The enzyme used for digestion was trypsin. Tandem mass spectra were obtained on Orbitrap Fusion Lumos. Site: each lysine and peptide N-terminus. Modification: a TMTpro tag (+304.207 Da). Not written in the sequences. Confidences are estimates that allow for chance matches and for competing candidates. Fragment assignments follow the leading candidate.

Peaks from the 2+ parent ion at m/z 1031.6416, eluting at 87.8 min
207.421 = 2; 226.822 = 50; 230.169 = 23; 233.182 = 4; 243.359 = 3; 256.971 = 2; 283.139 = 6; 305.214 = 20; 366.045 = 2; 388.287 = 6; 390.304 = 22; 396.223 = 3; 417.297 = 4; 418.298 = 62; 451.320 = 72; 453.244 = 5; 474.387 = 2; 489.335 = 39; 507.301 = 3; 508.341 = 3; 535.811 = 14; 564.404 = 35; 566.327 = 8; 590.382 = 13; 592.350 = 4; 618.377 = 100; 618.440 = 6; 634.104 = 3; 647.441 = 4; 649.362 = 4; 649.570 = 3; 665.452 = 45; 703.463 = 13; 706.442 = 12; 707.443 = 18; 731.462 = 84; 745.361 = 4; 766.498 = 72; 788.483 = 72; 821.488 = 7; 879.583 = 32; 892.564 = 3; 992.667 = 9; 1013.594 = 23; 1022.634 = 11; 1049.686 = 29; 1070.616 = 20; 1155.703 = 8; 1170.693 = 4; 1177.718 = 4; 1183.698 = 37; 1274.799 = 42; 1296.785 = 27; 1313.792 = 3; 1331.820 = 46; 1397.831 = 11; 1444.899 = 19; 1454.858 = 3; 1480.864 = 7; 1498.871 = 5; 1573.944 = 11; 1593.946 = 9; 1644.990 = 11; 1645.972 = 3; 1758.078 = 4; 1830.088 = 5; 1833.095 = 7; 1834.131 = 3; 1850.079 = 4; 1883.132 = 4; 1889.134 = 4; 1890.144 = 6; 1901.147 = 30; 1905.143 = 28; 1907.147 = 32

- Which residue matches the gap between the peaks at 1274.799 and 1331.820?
  For a gap of 57.021, the match is glycine (G), with residue mass 57.021.

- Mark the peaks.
  451.320 is y1 +K, 564.404 is y2 +L, 665.452 is y3 +T, 766.498 is y4 +T, 879.583 is y5 +I, 992.667 is y6 +L, 1049.686 is y7 +G, 1274.799 is y9 +PQ, 1331.820 is y10 +G, 1444.899 is y11 +L, 1573.944 is y12 +E, 1644.990 is y13 +A, 418.298 is b1 +L, 489.335 is b2 +A, 618.377 is b3 +E, 731.462 is b4 +L, 788.483 is b5 +G, 1013.594 is b7 +PQ, 1070.616 is b8 +G, 1183.698 is b9 +L, 1296.785 is b10 +I, 1397.831 is b11 +T, 1498.871 is b12 +T, 647.441 is y3-H2O, 1480.864 is b12-H2O, 1593.946 is b13-H2O, 390.304 is a1, 590.382 is a3, 703.463 is a4, 1155.703 is a9, 1022.634 is parent-H2O²⁺, 283.139 is GPQ internal, 396.223 is LGPQ internal, 305.214 is cleaved tag

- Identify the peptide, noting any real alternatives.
  LAELGPQGLITTLK (secure, 99%)

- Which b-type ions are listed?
  b1, b2, b3, b4, b5, b7, b8, b9, b10, b11 and b12.

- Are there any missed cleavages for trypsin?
  No.

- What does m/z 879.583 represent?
  m/z 879.583 = y5; the last 5 residues (ITTLK), charge 1+.

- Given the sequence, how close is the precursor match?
  The calculated m/z is 1031.6420, so the error is -0.4 ppm.